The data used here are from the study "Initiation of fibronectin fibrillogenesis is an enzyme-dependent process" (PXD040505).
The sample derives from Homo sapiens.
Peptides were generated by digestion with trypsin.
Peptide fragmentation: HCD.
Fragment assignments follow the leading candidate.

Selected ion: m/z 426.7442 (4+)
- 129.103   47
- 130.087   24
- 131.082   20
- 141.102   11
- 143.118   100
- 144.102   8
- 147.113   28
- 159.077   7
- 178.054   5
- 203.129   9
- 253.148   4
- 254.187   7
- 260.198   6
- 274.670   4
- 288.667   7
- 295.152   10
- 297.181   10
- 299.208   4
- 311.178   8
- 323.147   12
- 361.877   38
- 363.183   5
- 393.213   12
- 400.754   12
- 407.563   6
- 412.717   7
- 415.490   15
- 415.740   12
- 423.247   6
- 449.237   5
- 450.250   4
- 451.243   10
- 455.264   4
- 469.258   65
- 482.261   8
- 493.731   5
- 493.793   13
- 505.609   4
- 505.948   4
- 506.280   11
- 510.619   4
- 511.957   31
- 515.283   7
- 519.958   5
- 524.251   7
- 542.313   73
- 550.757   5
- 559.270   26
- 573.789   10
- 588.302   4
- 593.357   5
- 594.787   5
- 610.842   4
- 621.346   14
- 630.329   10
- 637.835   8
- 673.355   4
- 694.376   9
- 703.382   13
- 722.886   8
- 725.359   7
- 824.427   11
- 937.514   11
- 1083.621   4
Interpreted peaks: 147.113 = y1; 260.198 = y2; 400.754 = y7 2+; 1083.621 = y10; 542.313 = y10 2+; 361.877 = y10 3+; 610.842 = y11 2+; 407.563 = y11 3+; 450.250 = y13 3+; 703.382 = y14 2+; 469.258 = y14 3+; 299.208 = b2; 621.346 = b6; 311.178 = b6 2+; 673.355 = b13 2+; 449.237 = b13 3+; 722.886 = b14 2+; 482.261 = b14 3+; 519.958 = b15 3+; 129.103 = y1-H2O; 130.087 = y1-NH3; 694.376 = y14-H2O 2+; 141.102 = b2-H2O 2+; 593.357 = a6; 323.147 = GGAH internal
Possible sequences:
1. LK[Carbamidomethyl]GGAHPGEGRVEVLK - possible
2. [Carbamidomethyl]-LKGGAHPGEGRVEVLK - unlikely
3. LKGGAH[Carbamidomethyl]PGEGRVEVLK - unlikely
The peaks do not settle the modification site.
Organism: Homo sapiens | Precursor neutral mass: 1702.948 Da